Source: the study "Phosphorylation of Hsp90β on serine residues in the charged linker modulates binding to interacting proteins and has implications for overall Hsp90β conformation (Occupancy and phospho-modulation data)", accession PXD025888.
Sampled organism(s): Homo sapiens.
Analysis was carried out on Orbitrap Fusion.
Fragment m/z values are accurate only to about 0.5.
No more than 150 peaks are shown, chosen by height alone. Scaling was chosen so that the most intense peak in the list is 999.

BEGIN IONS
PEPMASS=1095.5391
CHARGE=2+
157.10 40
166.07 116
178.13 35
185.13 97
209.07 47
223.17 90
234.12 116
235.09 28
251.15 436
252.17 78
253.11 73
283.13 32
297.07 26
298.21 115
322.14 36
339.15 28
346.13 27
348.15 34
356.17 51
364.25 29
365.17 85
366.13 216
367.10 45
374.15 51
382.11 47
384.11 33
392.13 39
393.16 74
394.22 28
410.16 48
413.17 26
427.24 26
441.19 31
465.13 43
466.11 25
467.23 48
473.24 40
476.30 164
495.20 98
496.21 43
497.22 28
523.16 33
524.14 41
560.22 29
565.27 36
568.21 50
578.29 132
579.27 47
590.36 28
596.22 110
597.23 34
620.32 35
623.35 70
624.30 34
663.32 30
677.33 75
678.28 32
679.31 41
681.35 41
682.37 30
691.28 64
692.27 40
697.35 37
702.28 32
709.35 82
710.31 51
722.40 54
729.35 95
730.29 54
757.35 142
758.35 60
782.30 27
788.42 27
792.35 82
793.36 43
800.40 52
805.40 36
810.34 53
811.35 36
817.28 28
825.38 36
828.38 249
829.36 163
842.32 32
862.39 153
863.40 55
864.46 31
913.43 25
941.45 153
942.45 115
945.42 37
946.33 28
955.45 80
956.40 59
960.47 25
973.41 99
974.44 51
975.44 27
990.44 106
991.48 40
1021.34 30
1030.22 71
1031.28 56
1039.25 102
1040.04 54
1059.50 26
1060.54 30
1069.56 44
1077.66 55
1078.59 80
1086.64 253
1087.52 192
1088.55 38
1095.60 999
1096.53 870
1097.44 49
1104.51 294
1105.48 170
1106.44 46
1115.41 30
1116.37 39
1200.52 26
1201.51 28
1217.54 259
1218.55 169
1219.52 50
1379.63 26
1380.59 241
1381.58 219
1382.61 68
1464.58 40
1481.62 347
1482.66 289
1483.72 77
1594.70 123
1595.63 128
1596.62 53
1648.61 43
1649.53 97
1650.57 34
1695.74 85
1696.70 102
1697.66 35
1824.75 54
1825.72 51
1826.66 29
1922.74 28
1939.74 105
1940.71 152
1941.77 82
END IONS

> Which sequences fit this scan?
LHDETLTYLNQGQSYEIR[+10.0083] - 0.99

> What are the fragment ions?
185.13 (y1), 223.17 (a2), 251.15 (b2), 298.21 (y2), 348.15 (b3-H2O), 366.13 (b3), 367.10 (b3 iso1), 410.16 (y3-NH3), 427.24 (y3), 467.23 (a4), 495.20 (b4), 496.21 (b4 iso1), 568.21 (a5), 578.29 (b5-H2O), 579.27 (b5-H2O iso1), 590.36 (y4), 596.22 (b5), 597.23 (b5 iso1), 677.33 (y5), 678.28 (y5 iso1), 681.35 (a6), 691.28 (b6-H2O), 709.35 (b6), 757.35 (b13++), 782.30 (a7), 788.42 (y6-NH3), 792.35 (b7-H2O), 805.40 (y6), 810.34 (b7), 811.35 (b7 iso1), 862.39 (y7), 863.40 (y7 iso1), 945.42 (a8), 955.45 (b8-H2O), 973.41 (b8), 974.44 (b8 iso1), 990.44 (y8), 991.48 (y8 iso1), 1039.25 (y17++), 1086.64 (precursor-H2O++), 1104.51 (y9), 1105.48 (y9 iso1), 1217.54 (y10), 1218.55 (y10 iso1), 1380.59 (y11), 1381.58 (y11 iso1), 1481.62 (y12), 1482.66 (y12 iso1), 1594.70 (y13), 1595.63 (y13 iso1), 1695.74 (y14), 1696.70 (y14 iso1), 1824.75 (y15), 1825.72 (y15 iso1), 1939.74 (y16), 1940.71 (y16 iso1)

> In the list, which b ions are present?
b2, b3, b4, b5, b6, b7, b8 and b13.

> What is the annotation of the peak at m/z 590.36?
m/z 590.36 is due to y4, that is, the last 4 residues (YEIR), charge 1+.

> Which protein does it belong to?
Upstream-binding protein 1 (UBP1, Q9NZI7), residues 78 to 95; it is shared, with other genes numbering 1.